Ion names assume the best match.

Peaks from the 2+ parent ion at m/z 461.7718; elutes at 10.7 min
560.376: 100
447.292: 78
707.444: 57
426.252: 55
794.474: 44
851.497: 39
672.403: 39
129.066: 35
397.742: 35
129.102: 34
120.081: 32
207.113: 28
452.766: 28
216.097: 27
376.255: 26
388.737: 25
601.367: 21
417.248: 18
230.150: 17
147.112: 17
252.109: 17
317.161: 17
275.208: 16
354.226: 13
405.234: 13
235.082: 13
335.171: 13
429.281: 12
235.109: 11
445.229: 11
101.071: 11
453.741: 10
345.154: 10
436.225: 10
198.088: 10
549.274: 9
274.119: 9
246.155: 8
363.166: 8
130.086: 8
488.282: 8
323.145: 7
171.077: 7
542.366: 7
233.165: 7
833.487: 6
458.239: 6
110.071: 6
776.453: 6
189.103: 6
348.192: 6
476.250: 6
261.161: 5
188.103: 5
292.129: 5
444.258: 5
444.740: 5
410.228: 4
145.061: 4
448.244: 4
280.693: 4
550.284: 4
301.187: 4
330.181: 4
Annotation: y1 +K 147.112, y2 +K 275.208, y3 +T 376.255, y4 +A 447.292, y5 +L 560.376, y5^2 280.693, y6 +F 707.444, y6^2 354.226, y7 +S 794.474, y7^2 397.742, y8 +G 851.497, y8^2 426.252, b2 +AG 129.066, b3 +S 216.097, b4 +F 363.166, b5 +L 476.250, y1-H2O 129.102, y1-NH3 130.086, y4-H2O 429.281, y5-H2O 542.366, y7-H2O^2 388.737, y8-H2O 833.487, y8-H2O^2 417.248, b3-H2O 198.088, b4-H2O 345.154, b5-H2O 458.239, a2 101.071, a3 188.103, a4 335.171, p-H2O^2 452.766, int. GS 145.061, int. SF-CO 207.113, int. TK 230.150, int. FL-CO 233.165, int. SF 235.109, int. FL 261.161, int. GSF-H2O 274.119, int. GSF 292.129, int. ATK 301.187, int. SFL-H2O 330.181, int. SFL 348.192, imm(F) 120.081
Possible sequences:
#1 AGSFLATKK: 0.99
Precursor mass error: +0.7 ppm | Bonds covered: 8 of 8 | From protein: Tetratricopeptide repeat protein (Amuc_0543, B2UP11) | Location: 180-188 | Order not fixed by the main ion series: none
Likely interfering peptide: NHALLEAR, 2+, precursor 462.26. Ions: y2 246.155, b2 252.109, b3 323.145, y4 488.282, y5 601.367, y6 672.403

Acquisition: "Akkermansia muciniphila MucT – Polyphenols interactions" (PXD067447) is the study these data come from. The sample was taken from Akkermansia muciniphila ATCC BAA-835. Conditions of this sample: strain: MucT (ATCC BAA-835); material: cells; medium: basal medium; treatment: vehicle control; time: 12 h. Proteins were cut into peptides with trypsin. The fragmentation method was HCD, and the measurements were made on Orbitrap Exploris 480.